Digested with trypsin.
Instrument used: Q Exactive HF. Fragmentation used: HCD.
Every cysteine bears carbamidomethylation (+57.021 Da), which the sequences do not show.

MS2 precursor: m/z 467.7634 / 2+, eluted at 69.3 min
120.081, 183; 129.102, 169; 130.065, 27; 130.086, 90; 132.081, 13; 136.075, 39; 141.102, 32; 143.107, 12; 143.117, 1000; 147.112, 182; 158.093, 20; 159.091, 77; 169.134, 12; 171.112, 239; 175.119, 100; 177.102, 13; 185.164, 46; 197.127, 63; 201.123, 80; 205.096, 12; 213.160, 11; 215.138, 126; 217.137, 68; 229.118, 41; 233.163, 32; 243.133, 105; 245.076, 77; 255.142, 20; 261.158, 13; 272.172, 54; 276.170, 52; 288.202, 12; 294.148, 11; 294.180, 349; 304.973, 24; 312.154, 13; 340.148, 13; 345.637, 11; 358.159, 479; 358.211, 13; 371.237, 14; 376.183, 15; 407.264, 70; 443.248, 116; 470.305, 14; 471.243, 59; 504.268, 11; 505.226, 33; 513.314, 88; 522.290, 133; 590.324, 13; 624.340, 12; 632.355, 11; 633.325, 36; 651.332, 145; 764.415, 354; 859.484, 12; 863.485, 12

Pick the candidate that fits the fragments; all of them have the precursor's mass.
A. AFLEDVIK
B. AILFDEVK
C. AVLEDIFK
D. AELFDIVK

(C)
Matched b and y fragment ions: 2 for A, 2 for B, 8 for C and 2 for D.

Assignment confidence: high
Interpreted peaks: 147.112 = y(1), 294.180 = y(2), 407.264 = y(3), 522.290 = y(4), 651.332 = y(5), 764.415 = y(6), 863.485 = y(7), 171.112 = b(2), 129.102 = y(1)-18, 130.086 = y(1)-17, 276.170 = y(2)-18, 633.325 = y(5)-18, 143.117 = a(2), 185.164 = internal-VL-28, 201.123 = internal-DI-28, 213.160 = internal-VL, 215.138 = internal-LE-28, 229.118 = internal-DI, 233.163 = internal-IF-28, 243.133 = internal-LE, 245.076 = internal-ED, 261.158 = internal-IF, 340.148 = internal-LED-18, 358.159 = internal-LED, 376.183 = internal-DIF, 471.243 = internal-LEDI, 505.226 = internal-EDIF, 120.081 = imm(F)